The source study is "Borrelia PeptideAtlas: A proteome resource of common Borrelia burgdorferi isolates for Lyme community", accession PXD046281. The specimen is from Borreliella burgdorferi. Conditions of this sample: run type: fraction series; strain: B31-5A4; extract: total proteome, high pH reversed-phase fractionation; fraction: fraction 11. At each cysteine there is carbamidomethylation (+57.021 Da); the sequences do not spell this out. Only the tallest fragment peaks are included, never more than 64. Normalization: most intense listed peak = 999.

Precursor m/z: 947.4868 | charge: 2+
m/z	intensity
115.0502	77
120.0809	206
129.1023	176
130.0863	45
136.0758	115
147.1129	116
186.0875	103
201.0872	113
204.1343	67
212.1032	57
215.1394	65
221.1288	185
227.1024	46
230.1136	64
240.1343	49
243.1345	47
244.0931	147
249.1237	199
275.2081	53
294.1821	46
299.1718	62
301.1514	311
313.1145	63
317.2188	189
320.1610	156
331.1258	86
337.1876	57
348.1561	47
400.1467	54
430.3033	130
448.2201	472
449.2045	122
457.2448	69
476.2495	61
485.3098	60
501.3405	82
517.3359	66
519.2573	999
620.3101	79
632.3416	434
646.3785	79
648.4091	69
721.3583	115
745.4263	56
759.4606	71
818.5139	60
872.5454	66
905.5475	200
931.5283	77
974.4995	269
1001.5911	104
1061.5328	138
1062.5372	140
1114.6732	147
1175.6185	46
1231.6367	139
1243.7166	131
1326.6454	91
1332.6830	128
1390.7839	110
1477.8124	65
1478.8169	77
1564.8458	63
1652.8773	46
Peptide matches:
- [Acetyl]-AESSSFELELLEIEKK | 0.99
Calculated mass: 1892.9619 Da
Mass error: -1.5 ppm
Intensity explained: 20%
Bonds covered: 12 of 15
Order not shown by the fragments: A1-S3, I13-E14
Fragment matches:
m/z 120.0809: immonium F
m/z 129.1023: y1-H2O
m/z 1114.6732: y9
m/z 1243.7166: y10
m/z 147.1129: y1
m/z 1390.7839: y11
m/z 1001.5911: y8
m/z 646.3785: y5
m/z 1478.8169: y12 iso1
m/z 759.4606: y6
m/z 517.3359: y4
m/z 872.5454: y7
m/z 1477.8124: y12
m/z 1564.8458: y13
m/z 275.2081: y2
m/z 130.0863: y1-NH3